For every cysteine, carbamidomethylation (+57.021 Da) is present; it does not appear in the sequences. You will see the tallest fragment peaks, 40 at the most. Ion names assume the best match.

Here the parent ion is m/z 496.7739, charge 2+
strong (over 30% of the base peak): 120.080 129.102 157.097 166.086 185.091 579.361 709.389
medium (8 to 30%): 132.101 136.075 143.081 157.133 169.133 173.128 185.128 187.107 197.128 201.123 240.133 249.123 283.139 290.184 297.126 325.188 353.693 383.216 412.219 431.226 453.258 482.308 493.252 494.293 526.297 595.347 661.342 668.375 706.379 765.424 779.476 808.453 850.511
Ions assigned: 166.09 (y1+) | 494.29 (y4+) | 595.35 (y5+) | 709.39 (y6+) | 808.45 (y7+) | 453.26 (y8++) | 185.09 (b2+) | 157.10 (a2+) | 412.22 (PVNT internal) | 431.23 (NTKS internal) | 120.08 (immonium F)
Best hit: SPVNTKSLF
Confidence: 99%
Calculated mass: 991.5338 Da
Precursor mass error: -0.6 ppm
Matched intensity: 33%
From protein: DNA-dependent protein kinase catalytic subunit (PRKDC, P78527)
Measured neutral mass: 991.533 Da
Termini: one end was not made by the enzyme
Residues whose order the peaks leave open: K6-L8

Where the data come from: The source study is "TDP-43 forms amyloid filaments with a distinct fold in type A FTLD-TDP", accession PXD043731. The sample derives from Homo sapiens. For digestion, chymotrypsin was used. The mass spectrometer used was Orbitrap Eclipse, with HCD as the fragmentation method.